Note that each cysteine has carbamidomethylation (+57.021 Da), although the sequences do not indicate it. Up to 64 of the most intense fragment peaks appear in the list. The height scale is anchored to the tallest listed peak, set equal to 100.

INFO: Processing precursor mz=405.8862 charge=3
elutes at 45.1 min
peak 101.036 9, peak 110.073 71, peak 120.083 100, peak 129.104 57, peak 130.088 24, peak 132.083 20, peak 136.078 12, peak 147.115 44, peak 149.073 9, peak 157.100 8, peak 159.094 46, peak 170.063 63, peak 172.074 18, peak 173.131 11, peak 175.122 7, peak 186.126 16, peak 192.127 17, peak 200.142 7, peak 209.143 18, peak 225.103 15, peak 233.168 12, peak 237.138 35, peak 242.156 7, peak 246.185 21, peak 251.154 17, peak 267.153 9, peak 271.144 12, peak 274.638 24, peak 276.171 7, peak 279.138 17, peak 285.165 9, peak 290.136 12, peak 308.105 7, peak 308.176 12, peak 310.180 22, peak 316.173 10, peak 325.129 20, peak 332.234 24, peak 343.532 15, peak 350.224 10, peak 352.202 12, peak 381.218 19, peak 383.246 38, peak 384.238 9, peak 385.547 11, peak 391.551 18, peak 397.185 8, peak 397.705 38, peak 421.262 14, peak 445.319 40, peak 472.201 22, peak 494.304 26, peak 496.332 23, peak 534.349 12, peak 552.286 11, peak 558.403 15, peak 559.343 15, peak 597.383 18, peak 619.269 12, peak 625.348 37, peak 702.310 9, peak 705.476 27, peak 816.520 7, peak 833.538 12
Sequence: [Carbamyl]-GSHFFTLHVK (prob. 0.75)
Precursor neutral mass: 1214.637 Da
Peak labels: b(1) at 101.036; H immonium at 110.073; F immonium at 120.083; y(1)-H2O at 129.104; y(1)-NH3 at 130.088; y(1) at 147.115; y(3)++ at 192.127; y(2) at 246.185; b(3) at 325.129; y(8)+++ at 343.532; LHV internal at 350.224; TLH internal at 352.202; y(3) at 383.246; b(4) at 472.201; y(4) at 496.332; y(5) at 597.383; b(5) at 619.269; b(6)-H2O at 702.310

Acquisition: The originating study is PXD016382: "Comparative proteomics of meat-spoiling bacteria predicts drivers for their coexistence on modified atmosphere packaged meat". The proteins were cleaved with trypsin. Which instrument and fragmentation? Q Exactive HF-X and HCD.